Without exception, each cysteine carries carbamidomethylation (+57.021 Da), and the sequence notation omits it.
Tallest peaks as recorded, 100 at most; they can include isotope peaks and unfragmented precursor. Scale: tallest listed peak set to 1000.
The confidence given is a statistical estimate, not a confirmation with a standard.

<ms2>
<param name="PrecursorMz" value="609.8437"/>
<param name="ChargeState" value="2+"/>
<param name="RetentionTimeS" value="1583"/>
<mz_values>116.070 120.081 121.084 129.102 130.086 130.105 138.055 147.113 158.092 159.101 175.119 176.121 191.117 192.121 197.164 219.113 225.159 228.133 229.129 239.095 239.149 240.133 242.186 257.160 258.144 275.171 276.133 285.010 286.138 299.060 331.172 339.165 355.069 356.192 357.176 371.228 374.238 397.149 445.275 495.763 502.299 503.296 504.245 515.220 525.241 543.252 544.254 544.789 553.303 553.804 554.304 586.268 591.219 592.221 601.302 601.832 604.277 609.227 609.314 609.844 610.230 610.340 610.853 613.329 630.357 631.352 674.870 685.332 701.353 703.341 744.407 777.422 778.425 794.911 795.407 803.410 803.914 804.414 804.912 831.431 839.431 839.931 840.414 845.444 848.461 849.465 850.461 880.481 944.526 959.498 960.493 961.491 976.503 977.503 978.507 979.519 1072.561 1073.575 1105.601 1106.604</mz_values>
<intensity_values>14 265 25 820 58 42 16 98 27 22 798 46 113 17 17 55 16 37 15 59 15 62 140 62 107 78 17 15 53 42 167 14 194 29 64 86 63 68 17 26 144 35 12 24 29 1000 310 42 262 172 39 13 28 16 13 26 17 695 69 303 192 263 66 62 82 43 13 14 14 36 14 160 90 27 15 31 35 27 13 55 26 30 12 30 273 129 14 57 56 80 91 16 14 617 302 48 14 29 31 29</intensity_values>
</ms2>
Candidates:
1) IKQ(deam)AFQGAVQK (prob. 99%)
Modified residues: deamidation on Q3 | Formula: C55H91N15O16 | Calculated mass: 1217.6768 Da | Explained intensity: 47% | Precursor neutral mass: 1217.673 Da
Interpreted peaks: 147.11 y1+, 275.17 y2+, 374.24 y3+, 445.28 y4+, 502.30 y5+, 630.36 y6+, 777.42 y7+, 848.46 y8+, 977.50 y9+, 1105.60 y10+, 553.30 y10++, 242.19 b2+, 371.23 b3+, 845.44 b8+, 944.53 b9+, 129.10 y1-H2O+, 130.09 y1-NH3+, 257.16 y2-H2O+, 258.14 y2-NH3+, 613.33 y6-NH3+, 831.43 y8-NH3+, 544.79 y10-NH3++, 225.16 b2-NH3+, 609.84 precursor++, 228.13 GAV internal, 356.19 QGAV internal, 120.08 Imm-F, 121.08 Imm-F isotope, 130.11 y1-H2O+ isotope, 553.80 y10++ isotope, 554.30 y10++ 2nd isotope, 778.43 y7+ isotope, 849.47 y8+ isotope, 850.46 y8+ 2nd isotope, 978.51 y9+ isotope, 1106.60 y10+ isotope

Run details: Organism(s): Homo sapiens. Digestion enzyme: trypsin. How were the ions fragmented? By HCD.